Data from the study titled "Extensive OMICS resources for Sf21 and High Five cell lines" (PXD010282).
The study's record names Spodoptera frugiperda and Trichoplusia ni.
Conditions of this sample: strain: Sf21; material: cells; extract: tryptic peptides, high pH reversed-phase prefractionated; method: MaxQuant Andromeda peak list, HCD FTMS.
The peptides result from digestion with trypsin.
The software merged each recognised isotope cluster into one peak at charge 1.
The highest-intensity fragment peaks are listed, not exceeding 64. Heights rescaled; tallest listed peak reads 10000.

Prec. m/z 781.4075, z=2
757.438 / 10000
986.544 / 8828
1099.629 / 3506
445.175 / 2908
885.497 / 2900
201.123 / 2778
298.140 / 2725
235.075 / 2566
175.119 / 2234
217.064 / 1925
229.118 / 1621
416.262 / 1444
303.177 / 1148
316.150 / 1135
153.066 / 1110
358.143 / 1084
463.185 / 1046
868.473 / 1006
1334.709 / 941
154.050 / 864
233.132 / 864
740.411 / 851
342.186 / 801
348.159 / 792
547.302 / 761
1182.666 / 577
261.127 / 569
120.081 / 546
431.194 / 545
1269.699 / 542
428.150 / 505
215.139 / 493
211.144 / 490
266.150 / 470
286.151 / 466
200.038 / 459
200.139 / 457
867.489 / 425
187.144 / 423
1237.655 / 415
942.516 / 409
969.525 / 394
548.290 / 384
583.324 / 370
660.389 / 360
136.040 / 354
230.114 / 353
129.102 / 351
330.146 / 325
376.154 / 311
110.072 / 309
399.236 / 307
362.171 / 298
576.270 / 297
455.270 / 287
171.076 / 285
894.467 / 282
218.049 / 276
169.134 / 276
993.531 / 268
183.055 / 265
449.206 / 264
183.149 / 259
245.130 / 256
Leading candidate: DLSM(ox)ITQPLMLQR - 99%
Formula: C66H116N18O21S2; Calculated mass: 1560.8004 Da; Precursor mass error: +0.0 ppm; Explained intensity: 84%; Cleavages seen: 11 of 12; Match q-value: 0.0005; Protein match: Extended synaptotagmin-1 isoform X1 (LOC118262409, A0A9R0EFH1); Protein's organism: Spodoptera frugiperda
Ion assignments: 175.119 y1 | 183.149 internal PL-CO | 187.144 internal IT-CO | 201.123 a2 | 211.144 internal PL | 215.139 internal IT | 217.064 internal SM(ox)-H2O | 229.118 b2 | 230.114 internal TQ | 233.132 internal M(ox)I-CO | 235.075 internal SM(ox) | 245.130 internal LM | 261.127 internal M(ox)I | 286.151 y2-NH3 | 298.140 b3-H2O | 303.177 y2 | 316.150 b3 | 330.146 internal LSM(ox)-H2O | 342.186 internal PLM | 348.159 internal LSM(ox) | 362.171 internal M(ox)IT | 399.236 y3-NH3 | 416.262 y3 | 445.175 b4-H2O | 449.206 internal SM(ox)IT | 455.270 internal PLML | 463.185 b4 | 547.302 y4 | 576.270 b5 | 583.324 internal PLMLQ | 660.389 y5 | 740.411 y6-NH3 | 757.438 y6 | 868.473 y7-NH3 | 885.497 y7 | 969.525 y8-NH3 | 986.544 y8 | 1099.629 y9 | 1182.666 y10-CH4SO | 1269.699 y11-CH4SO